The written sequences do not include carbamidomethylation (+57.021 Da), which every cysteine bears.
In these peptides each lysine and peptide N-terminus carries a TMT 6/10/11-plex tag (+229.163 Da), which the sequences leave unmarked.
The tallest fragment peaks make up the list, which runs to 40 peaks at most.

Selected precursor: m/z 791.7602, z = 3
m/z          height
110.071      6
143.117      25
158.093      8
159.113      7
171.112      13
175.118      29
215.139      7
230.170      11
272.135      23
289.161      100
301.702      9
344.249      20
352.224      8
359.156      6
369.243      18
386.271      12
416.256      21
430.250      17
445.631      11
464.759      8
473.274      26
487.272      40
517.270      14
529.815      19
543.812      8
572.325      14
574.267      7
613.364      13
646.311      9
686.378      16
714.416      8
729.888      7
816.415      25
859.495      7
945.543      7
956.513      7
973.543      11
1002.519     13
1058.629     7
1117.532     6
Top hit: RPFTQNLGLDSVGIELDNR (prob. 0.99)
Calculated monoisotopic mass: 2372.2651 Da; Precursor error: -2.7 ppm; Explained intensity: 72%; Bond coverage: 13 of 18; Measured neutral mass: 2372.259 Da
Assignments:
175.118 → y1
289.161 → y2
517.270 → y4
646.311 → y5
816.415 → y7
1002.519 → y9
1117.532 → y10
386.271 → b1
859.495 → b5
430.250 → b5++
973.543 → b6
487.272 → b6++
543.812 → b7++
572.325 → b8++
686.378 → b10++
729.888 → b11++
158.093 → y1-NH3
272.135 → y2-NH3
613.364 → b3-NH3
714.416 → b4-NH3
956.513 → b6-NH3
945.543 → a6
143.117 → LG-CO internal
171.112 → LG internal
359.156 → DSVG internal
230.170 → tag ion

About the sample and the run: Origin (species): Sparus aurata. Protease used: trypsin. Fragmentation method: HCD.